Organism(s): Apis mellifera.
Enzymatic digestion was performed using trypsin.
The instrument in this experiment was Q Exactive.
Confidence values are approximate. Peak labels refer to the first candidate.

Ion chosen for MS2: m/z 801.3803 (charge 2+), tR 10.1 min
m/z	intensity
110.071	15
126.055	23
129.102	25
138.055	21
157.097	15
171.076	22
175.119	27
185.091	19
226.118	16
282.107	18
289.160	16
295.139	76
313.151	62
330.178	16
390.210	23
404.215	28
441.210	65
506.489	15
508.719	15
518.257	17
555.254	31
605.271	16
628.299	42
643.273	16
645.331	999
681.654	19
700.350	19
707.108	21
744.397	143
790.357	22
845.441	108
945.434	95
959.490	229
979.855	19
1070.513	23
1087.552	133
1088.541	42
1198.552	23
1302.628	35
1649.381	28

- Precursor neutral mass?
  The value is 1600.746 Da, the product of (m/z − 1.00728) and 2.

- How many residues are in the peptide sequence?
  Length: 15 residues.

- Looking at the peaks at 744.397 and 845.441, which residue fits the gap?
  The step is 101.044; threonine (T) has residue mass 101.048 and matches it.

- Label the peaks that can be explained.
  175.119  y1
289.160  y2
390.210  y3
645.331  y6
744.397  y7
845.441  y8
959.490  y9
1087.552  y10
1302.628  y12
700.350  y13++
643.273  b6
628.299  y6-NH3
1070.513  y10-NH3
282.107  b3-H2O
157.097  int SP-CO
185.091  int SP
295.139  int PSQ-H2O
313.151  int PSQ
441.210  int PSQQ
555.254  int PSQQN

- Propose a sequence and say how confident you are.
  DSPSQQNTVPASTNR
Reliability: 99%

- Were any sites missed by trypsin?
  None present.

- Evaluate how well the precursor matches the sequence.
  m/z calculated: 801.3793. Resulting error: +1.2 ppm.